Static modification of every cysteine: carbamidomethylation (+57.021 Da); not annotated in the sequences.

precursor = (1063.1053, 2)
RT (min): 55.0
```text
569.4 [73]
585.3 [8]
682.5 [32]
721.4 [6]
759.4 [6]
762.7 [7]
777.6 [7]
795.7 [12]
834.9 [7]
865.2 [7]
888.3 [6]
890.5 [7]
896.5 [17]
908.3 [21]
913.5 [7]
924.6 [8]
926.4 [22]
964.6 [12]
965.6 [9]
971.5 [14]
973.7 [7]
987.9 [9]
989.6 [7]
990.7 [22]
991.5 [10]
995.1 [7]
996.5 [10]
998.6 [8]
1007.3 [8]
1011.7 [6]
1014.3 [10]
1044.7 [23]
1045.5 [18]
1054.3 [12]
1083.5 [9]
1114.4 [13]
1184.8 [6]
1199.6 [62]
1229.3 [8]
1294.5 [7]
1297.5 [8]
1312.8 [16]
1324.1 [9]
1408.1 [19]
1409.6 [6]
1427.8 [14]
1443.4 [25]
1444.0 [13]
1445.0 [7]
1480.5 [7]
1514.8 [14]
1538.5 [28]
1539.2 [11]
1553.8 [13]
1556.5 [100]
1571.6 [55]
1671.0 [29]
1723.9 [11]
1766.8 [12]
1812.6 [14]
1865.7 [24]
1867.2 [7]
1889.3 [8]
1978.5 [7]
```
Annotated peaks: 569.4 (y5), 682.5 (y6 +L), 795.7 (y7 +L), 896.5 (y8 +T), 1011.7 (y9 +D), 1199.6 (y11 +GM), 1312.8 (y12 +L), 1427.8 (y13 +D), 1514.8 (y14 +S), 1571.6 (y15 +G), 1671.0 (y16 +V), 926.4 (b10), 1114.4 (b12 +GM), 1229.3 (b13 +D), 1443.4 (b15 +TL), 1556.5 (b16 +L), 1766.8 (b18 +PL), 1865.7 (b19 +V), 1294.5 (y12-H2O), 1409.6 (y13-H2O), 1553.8 (y15-H2O), 1723.9 (y17-H2O), 1054.3 (precursor-H2O 2+)
Proposed peptides:
1) QALAAVGSDLGMDTLLPLVLK: very strong
Theoretical neutral mass: 2124.1864 Da
Error: +4.5 ppm
Share of listed intensity explained: 58%
Protein match: Hydroxylamine reductase (hcp, A0A5D0WW18)
Position in protein: 149-169
Organism: Acetobacterium wieringae
Precursor neutral mass: 2124.196 Da
Specificity: one end was not made by the enzyme
Residues the ladder does not order: Q1-A5, G11-M12, P17-L18, L20-K21

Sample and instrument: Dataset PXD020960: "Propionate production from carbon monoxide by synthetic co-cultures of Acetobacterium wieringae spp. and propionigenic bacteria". Organisms in this study: Acetobacterium wieringae and Anaerotignum neopropionicum DSM 3847. Recorded for this sample: strain: Acetobacterium wieringae strain JM + Anaerotignum neopropionicum DSM 3847; material: cell pellet; treatment: carbon monoxide with 20 mM acetate; medium: basal medium with 1 mM formate, 0.1 g/L yeast extract, 20 mM acetate, CO/N2/CO2 (50:30:20) headspace; time: day 4; extract: SDS lysate, in-gel trypsin digest; fraction: gel slice 2. The digestion used trypsin. For these measurements the instrument was LTQ Orbitrap and fragmentation was done by CID. MS2 resolution: low (0.5 m/z tolerance).